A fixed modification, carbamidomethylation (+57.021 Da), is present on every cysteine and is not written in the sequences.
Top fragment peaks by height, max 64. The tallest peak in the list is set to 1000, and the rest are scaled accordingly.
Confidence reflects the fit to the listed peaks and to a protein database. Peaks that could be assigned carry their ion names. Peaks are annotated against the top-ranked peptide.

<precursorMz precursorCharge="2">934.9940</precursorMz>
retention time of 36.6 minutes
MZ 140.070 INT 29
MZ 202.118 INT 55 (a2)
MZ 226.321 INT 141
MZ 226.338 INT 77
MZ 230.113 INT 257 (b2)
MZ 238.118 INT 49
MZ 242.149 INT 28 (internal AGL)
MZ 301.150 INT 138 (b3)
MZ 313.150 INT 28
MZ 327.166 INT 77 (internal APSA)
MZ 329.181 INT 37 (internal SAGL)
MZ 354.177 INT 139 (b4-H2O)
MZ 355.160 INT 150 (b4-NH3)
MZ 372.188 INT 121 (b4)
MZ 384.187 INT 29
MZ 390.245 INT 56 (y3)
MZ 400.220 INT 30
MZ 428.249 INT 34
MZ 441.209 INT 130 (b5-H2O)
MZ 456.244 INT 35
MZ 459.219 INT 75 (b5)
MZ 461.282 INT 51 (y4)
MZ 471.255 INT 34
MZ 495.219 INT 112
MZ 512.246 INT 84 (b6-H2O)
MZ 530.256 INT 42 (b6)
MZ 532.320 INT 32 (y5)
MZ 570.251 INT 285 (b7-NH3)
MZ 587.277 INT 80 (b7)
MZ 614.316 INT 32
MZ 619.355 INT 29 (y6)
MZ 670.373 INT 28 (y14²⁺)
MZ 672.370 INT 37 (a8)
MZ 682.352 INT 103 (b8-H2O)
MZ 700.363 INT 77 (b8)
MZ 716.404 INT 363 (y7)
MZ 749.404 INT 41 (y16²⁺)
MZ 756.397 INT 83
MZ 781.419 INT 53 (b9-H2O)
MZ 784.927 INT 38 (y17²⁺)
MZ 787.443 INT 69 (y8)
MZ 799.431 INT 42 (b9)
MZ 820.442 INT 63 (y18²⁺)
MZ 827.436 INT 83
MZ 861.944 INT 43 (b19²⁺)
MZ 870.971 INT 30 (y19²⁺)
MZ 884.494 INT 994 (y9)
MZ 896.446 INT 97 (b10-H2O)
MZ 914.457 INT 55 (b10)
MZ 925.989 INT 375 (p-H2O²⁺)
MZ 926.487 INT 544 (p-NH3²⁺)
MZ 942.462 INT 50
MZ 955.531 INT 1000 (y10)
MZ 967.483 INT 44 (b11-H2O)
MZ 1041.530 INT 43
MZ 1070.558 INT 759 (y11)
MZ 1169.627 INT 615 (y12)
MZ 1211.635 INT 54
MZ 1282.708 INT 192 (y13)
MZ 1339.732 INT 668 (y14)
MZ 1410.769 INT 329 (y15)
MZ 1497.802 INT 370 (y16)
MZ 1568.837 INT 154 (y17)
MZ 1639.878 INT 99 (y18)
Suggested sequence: QTAASAGLVDAPAPSAASRK
Confidence: confident
Elemental formula: C78H133N25O28
Calculated monoisotopic mass: 1867.9752 Da
Precursor mass error: -0.9 ppm
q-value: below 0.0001
Protein: Synapsin-2 (Syn2, Q63537)
Organism: Rattus norvegicus
Precursor neutral mass: 1867.973 Da
Residues whose order the peaks leave open: S18-R19

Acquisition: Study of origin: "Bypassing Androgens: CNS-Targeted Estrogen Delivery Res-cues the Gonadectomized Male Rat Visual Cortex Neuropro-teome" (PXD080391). The biological source of the sample is Rattus norvegicus. Sample details: strain: Brown Norway; material: visual cortex. The proteins were cleaved with trypsin. Instrument = Orbitrap Exploris 480.